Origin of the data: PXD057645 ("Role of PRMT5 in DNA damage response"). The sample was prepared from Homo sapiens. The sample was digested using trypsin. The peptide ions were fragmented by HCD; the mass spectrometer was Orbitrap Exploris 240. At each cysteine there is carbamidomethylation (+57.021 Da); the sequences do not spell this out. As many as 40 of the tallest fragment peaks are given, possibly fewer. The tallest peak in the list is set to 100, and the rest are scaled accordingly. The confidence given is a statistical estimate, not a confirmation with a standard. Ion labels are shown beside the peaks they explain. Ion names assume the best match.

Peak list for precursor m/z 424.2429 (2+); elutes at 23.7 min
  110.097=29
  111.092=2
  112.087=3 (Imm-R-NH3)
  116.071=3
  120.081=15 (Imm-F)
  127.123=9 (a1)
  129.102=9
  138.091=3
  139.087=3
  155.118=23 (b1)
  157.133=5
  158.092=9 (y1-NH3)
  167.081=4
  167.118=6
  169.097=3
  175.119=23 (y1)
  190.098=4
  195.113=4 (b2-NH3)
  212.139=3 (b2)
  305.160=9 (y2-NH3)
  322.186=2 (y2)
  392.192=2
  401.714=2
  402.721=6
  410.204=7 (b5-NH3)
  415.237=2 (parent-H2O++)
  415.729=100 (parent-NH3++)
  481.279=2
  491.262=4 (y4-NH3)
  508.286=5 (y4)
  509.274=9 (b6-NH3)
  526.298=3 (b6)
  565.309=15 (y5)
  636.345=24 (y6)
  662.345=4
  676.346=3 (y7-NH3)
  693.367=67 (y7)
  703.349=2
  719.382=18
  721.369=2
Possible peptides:
  [Delta:H(2)C(2)]-KGAGSVFR 90%
PTMs: an acetaldehyde adduct on the N-terminus
Error: +0.1 ppm
Matched intensity: 76%
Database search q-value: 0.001
Source protein: Large ribosomal subunit protein uL2 (RPL8, P62917)